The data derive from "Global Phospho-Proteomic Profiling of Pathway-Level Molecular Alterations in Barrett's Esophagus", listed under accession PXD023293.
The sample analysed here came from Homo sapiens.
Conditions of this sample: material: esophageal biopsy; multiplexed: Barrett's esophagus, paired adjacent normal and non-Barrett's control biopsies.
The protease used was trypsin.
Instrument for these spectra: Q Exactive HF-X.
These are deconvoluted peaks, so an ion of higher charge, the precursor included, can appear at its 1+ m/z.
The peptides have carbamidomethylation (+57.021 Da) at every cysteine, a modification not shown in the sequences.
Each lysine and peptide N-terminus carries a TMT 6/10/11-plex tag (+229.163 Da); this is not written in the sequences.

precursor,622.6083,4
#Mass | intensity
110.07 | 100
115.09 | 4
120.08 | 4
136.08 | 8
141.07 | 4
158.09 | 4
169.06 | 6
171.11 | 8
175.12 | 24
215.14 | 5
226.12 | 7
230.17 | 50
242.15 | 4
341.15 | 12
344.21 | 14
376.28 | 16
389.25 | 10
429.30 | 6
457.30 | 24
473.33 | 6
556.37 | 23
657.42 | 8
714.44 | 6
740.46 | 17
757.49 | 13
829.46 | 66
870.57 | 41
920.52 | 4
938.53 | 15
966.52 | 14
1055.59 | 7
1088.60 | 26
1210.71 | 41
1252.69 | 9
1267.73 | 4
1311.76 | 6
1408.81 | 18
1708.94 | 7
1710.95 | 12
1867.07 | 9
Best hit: NLVTGDHIPTPQDLPQRK
ID confidence: secure
Elemental formula: C104[13C]8H185N29[15N]2O32
Calculated mass: 2486.4011 Da
Bonds covered: 13 of 17
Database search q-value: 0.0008
Protein: Alpha-endosulfine (ENSA, O43768)
Neutral mass: 2486.404 Da
Stretches of unproven order: P11-D13, P15-R17
Interpreted peaks: 110.07: imm(H) | 829.46: b6 | 230.17: intact tag | 1210.71: y8 | 870.57: y5 | 457.30: b2 | 556.37: b3 | 1408.81: y10 | 740.46: y4-NH3 | 376.28: y1 | 938.53: a7 | 344.21: b1 | 966.52: b7 | 757.49: y4 | 341.15: internal PQD | 657.42: b4 | 226.12: internal PQ | 1311.76: y9 | 429.30: a2 | 714.44: b5